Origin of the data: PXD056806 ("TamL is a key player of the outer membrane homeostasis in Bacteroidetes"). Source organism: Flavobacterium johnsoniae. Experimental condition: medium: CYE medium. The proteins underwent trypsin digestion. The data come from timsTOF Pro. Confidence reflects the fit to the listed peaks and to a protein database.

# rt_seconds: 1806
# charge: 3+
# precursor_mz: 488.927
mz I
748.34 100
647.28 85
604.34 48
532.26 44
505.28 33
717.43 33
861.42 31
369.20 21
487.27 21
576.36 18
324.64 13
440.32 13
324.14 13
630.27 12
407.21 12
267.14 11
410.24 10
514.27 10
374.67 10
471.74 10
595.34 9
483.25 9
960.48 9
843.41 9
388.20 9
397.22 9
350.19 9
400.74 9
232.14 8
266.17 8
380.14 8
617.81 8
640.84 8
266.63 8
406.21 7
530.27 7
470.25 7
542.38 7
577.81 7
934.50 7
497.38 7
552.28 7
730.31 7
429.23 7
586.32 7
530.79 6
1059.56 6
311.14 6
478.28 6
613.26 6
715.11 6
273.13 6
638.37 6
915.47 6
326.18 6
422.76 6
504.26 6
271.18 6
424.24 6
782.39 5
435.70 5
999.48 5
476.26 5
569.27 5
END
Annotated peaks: y2 at 232.14, y3 at 369.20, y4 at 532.26, y4++ at 266.63, y5 at 647.28, y5++ at 324.14, y6 at 748.34, y6++ at 374.67, y7 at 861.42, y8 at 960.48, y9 at 1059.56, y9++ at 530.27, b4 at 406.21, b5 at 505.28, b6 at 604.34, b7 at 717.43, y5-NH3 at 630.27, y6-H2O at 730.31, y7-H2O at 843.41, y8-H2O++ at 471.74, b4-H2O at 388.20, b5-H2O at 487.27, b8-H2O++ at 400.74, parent-NH3+++ at 483.25, internal KVVL at 440.32
Likeliest peptide: GGYKVVLTDYHGR [99%]
PTMs: none
Molecular formula: C66H101N19O19
Calculated mass: 1463.7521 Da
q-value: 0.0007
Specificity: one end was not made by the enzyme
Residues the ladder does not order: G1-K4, G12-R13